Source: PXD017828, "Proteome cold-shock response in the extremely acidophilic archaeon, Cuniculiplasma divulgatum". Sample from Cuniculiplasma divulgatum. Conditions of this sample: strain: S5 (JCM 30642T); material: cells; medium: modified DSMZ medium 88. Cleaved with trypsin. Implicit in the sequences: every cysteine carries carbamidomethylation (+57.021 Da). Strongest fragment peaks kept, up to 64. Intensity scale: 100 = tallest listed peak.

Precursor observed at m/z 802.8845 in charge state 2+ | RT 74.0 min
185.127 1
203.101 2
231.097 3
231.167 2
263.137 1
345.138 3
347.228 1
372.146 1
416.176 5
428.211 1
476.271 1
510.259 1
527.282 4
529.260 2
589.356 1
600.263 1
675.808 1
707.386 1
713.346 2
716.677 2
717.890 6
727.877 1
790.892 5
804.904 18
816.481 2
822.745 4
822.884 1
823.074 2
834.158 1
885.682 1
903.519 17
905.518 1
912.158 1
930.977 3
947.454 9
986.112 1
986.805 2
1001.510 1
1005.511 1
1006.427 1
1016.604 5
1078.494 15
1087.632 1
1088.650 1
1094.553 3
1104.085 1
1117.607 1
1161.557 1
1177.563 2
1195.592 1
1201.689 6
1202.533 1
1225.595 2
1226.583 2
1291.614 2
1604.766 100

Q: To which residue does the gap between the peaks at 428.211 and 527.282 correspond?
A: That is a gap of 99.071, so it matches valine (V) (residue mass 99.068).

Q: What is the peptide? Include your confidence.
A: IAENVMSFLDLESH - secure, 99%

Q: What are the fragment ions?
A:
185.127 b2
372.146 y3
428.211 b4
510.259 b5-NH3
527.282 b5
600.263 y5
713.346 y6
947.454 y8
1005.511 b9
1078.494 y9
1177.563 y10
1291.614 y11
1604.766 parent

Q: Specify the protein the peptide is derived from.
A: Vitamin B12-dependent ribonucleotide reductase (CPM_1941, A0A1N5WV52), residues 529 to 542.

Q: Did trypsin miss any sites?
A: There are none.

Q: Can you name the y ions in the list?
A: y3, y5, y6, y8, y9, y10 and y11.

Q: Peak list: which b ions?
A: b2, b4, b5 and b9.